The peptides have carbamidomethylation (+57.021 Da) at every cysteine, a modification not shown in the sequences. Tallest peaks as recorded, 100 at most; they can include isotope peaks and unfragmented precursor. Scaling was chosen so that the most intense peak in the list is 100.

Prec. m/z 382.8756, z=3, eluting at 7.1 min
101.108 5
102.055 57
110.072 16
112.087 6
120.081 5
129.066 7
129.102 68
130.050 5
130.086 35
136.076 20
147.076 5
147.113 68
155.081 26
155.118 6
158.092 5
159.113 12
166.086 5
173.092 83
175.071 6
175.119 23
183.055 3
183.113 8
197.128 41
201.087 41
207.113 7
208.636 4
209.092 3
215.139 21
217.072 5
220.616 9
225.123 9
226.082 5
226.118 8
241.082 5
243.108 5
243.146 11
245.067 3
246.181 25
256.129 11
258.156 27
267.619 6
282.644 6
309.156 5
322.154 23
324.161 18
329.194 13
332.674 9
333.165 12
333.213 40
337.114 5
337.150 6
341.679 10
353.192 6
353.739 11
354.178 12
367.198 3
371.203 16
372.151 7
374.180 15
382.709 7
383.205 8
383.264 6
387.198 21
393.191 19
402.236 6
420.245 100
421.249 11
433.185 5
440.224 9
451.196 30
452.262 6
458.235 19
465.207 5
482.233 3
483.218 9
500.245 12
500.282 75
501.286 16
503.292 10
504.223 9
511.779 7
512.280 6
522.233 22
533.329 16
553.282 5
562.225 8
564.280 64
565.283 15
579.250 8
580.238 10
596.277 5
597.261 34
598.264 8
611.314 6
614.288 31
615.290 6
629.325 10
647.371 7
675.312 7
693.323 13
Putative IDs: {"KNQENISSVK": "near certain"}
Modified residues: none; Elemental formula: C47H83N15O18; Calculated monoisotopic mass: 1145.6041 Da; Intensity explained: 38%; Bonds covered: 8 of 9; Protein match: Nebulette (NEBL, O76041)
Assignments: y4 420.245; y1-18 129.102; y1 147.113; imm E 102.055; y3 333.213; y1-17 130.086; b5-17 597.261; b5 614.288; y2 246.181; y5 533.329; b3 371.203; b4 500.245; b3-17 354.178; b2 243.146; y4 M+1 421.249; b4-17 483.218; b5-17 M+1 598.264; b2-17 226.118; y6 647.371; internal-NQE 372.151; y4-18 402.236; b3-18 353.192; b5 M+1 615.290; a1 101.108; b5-18 596.277; b4-18 482.233

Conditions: The origin of the sample is Homo sapiens. Sample conditions: material: right atrium biopsy; clinical group: mitral valve regurgitation; fraction: 7. Enzymatic digestion was performed using trypsin. MS/MS on Q Exactive, fragmentation by HCD.